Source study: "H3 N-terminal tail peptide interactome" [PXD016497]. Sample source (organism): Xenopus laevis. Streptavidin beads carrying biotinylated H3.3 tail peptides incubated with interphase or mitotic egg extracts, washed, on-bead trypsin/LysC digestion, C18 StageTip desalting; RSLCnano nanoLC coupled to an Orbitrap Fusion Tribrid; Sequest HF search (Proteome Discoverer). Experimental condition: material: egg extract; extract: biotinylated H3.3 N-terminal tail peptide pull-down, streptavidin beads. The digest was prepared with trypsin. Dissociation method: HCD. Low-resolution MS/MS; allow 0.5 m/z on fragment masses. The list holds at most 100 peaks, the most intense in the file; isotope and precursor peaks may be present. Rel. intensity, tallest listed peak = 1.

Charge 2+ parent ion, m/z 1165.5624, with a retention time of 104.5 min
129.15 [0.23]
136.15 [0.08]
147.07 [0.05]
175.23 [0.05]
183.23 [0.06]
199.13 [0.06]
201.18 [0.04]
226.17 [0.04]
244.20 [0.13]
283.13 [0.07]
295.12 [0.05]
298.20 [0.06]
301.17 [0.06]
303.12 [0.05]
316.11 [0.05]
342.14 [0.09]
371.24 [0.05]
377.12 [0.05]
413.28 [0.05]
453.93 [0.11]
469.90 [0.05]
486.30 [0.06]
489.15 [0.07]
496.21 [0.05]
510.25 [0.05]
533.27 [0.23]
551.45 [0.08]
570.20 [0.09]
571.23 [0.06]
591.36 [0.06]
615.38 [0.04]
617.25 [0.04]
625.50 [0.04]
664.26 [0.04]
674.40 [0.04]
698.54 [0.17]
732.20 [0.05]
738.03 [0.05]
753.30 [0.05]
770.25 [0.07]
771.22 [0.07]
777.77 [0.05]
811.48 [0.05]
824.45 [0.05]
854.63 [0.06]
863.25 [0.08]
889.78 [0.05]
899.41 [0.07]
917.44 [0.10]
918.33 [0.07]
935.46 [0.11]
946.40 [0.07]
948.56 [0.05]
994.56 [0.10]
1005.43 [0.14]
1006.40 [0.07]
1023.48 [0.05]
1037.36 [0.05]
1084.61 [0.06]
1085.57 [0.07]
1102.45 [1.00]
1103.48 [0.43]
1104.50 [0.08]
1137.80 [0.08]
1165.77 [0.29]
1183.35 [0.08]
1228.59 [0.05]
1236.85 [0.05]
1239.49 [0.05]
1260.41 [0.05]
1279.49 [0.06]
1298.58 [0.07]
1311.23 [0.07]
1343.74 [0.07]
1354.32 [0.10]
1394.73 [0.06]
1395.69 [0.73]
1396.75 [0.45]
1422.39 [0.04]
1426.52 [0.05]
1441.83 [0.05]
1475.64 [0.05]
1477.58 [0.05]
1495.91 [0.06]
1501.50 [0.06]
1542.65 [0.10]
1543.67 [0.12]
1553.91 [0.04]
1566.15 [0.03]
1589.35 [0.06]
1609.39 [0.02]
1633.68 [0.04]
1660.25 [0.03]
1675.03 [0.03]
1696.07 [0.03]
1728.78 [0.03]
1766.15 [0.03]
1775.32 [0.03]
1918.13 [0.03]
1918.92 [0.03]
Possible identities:
1) SSQWNGQFPPVPPPFMPGFGR	0.99
Mods: none
Calculated monoisotopic mass: 2329.1102 Da
Order not fixed by the main ion series: S1-Q3, N5-Q7, P10-V11, P17-R21
Ion assignments: a2 (147.07); b3 (303.12); b4 (489.15); y5 (533.27); y6 (664.26); y13 2+ (698.54); b7-H2O (770.25); b7-NH3 (771.22); y7 (811.48); b8-H2O (917.44); b8 (935.46); y9 (1005.43); y9 isotope (1006.40); y10-NH3 (1085.57); y10 (1102.45); y10 isotope (1103.48); b11 (1228.59); y12 (1298.58); y13 (1395.69); y13 isotope (1396.75); y14 (1542.65); y14 isotope (1543.67)